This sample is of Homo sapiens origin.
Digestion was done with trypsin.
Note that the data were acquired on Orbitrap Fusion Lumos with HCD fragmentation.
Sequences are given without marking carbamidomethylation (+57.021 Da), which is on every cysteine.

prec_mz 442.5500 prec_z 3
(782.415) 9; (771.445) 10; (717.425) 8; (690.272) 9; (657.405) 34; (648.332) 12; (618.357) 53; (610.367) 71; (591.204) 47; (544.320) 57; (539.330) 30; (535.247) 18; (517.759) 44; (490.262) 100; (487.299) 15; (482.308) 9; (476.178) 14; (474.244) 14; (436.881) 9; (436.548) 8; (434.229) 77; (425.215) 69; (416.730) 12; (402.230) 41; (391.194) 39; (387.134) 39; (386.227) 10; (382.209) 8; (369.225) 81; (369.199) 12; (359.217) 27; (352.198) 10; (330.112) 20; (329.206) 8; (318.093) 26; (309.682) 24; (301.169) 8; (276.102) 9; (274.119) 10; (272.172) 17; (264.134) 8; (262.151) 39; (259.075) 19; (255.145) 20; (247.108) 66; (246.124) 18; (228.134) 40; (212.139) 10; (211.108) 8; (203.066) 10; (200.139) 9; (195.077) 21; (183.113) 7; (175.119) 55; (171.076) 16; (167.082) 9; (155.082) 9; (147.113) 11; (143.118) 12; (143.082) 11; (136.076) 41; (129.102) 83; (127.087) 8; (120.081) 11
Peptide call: QYSDDVKVESR
Conf.: 99%
Modified residues: none
Monoisotopic mass: 1324.6259 Da
Mass error: +1.7 ppm
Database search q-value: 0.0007
Organism: Homo sapiens
Termini: one end was not made by the enzyme
Labelled peaks:
imm. Y	136.076
y1	175.119
y2	262.151
a2	264.134
b2-H2O	274.119
y5-NH3++	301.169
y5++	309.682
SDD internal	318.093
y6++	359.217
y3	391.194
y7++	416.730
p-H2O+++	436.548
p-H2O+++ isotope	436.881
y8++	474.244
b4-H2O	476.178
y4	490.262
y9++	517.759
b5-H2O	591.204
y5	618.357
b6-H2O	690.272
y6	717.425